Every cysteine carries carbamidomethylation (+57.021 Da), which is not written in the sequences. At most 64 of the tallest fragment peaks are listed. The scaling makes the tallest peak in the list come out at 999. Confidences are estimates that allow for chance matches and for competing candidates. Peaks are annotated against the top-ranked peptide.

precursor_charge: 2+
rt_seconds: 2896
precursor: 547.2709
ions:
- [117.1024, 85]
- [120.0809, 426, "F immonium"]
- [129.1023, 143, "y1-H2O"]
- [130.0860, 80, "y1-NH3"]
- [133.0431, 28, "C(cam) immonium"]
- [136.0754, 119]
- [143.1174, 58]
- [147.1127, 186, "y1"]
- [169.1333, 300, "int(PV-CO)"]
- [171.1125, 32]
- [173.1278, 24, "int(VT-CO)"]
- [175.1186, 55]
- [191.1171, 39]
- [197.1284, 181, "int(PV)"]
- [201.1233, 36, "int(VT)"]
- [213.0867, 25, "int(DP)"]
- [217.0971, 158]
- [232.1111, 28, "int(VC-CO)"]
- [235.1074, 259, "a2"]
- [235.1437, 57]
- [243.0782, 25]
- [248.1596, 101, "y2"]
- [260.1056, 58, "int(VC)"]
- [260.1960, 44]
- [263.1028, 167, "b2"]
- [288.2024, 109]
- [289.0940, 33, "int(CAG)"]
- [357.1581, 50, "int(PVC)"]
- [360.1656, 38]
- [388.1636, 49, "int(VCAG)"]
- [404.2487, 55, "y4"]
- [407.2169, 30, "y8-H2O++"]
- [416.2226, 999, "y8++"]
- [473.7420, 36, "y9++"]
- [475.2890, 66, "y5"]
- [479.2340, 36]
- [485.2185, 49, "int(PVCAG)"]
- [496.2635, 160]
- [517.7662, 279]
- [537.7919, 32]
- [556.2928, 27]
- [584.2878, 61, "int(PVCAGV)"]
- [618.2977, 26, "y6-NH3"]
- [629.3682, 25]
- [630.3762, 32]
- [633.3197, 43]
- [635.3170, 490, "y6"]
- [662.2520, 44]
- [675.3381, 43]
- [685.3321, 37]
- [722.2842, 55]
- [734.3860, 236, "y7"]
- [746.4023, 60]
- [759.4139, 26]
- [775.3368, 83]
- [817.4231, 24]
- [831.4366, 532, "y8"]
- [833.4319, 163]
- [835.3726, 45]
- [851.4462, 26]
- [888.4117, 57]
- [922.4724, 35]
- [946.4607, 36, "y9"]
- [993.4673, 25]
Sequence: FDPVCAGVTK (99%)
Chemical formula: C48H76N12O15S
Matched intensity: 69%
Bonds covered: 8 of 9
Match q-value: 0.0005
Observed mass: 1092.527 Da

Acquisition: Derived from Marchantia polymorpha. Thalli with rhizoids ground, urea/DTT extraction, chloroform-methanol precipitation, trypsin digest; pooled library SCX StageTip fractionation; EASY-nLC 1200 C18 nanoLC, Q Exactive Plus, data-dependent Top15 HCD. Sample details: run type: fraction series; material: thallus with rhizoids; pooled conditions: Tak-1, Tak-2, Mpfer-1, Mpmri-1; extract: strong cation exchange fractionation; fraction: SCX fraction 5. The proteins were cleaved with trypsin. The instrument in this experiment was Q Exactive Plus; ions were fragmented by HCD.